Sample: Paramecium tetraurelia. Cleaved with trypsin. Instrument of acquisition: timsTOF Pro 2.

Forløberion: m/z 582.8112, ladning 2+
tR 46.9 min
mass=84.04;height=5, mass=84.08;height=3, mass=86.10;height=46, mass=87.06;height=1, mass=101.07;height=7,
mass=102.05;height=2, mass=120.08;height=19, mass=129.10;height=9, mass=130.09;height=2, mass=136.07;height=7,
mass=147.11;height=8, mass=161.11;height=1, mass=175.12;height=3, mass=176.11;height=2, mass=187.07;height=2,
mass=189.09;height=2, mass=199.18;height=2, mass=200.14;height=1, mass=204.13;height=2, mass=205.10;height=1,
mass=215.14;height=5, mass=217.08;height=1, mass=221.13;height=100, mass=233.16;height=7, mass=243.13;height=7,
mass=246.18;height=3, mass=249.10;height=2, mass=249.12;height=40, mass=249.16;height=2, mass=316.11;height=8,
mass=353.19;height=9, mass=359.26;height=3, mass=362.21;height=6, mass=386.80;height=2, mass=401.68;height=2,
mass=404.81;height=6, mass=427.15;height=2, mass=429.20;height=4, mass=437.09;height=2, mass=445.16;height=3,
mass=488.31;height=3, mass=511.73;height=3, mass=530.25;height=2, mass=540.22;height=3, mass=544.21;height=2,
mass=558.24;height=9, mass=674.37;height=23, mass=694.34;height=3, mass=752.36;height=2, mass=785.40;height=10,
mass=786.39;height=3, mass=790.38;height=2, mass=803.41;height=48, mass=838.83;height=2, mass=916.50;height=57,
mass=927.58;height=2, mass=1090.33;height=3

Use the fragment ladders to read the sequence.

Precursor neutral mass is 1163.608 Da (m/z 582.8112, charge state 2+).

y series | from C-terminus | start H2O + H+ (19.018):
y1 147.11: +128.09 = K
y2 246.18: +99.07 = V
y3 359.26: +113.08 = L/I
y4 488.31: +129.05 = E
y ion 674.37: +186.06 = a gap, perhaps W, or A + D, or E + G
y ion 803.41: +129.04 = E
y ion 916.50: +113.09 = L/I
From the end of the y ladder to the whole peptide (MH+): 248.12 = a gap, perhaps F + T

The b-ion series, read from the N-terminus, with a start of 1.007 (one proton):
b2 249.12: +248.11 = a gap, perhaps F + T
b3 362.21: +113.09 = L/I

What the steps support is [gap 248.11]LE[gap 186.06]ELVK; they leave the rest open. L is written for L/I.

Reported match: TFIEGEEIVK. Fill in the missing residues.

The gap of 248.11 is TF, calculated 248.116.
The gap of 186.06 is GE, calculated 186.064.
Peptide mass: 1163.607 Da (calculated).

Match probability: 99%
Interpreted peaks: [(147.11, "y(1)"), (246.18, "y(2)"), (359.26, "y(3)"), (488.31, "y(4)"), (674.37, "y(6)"), (803.41, "y(7)"), (916.50, "y(8)"), (249.12, "b(2)"), (362.21, "b(3)"), (129.10, "y(1)-H2O"), (130.09, "y(1)-NH3"), (785.40, "y(7)-H2O"), (221.13, "a(2)"), (187.07, "int(EG)"), (215.14, "int(IE-CO)"), (243.13, "int(IE)"), (316.11, "int(EGE)"), (429.20, "int(IEGE)"), (445.16, "int(EGEE)"), (84.04, "immonium E-H2O"), (84.08, "immonium K-NH3"), (86.10, "immonium L/I"), (102.05, "immonium E"), (120.08, "immonium F")]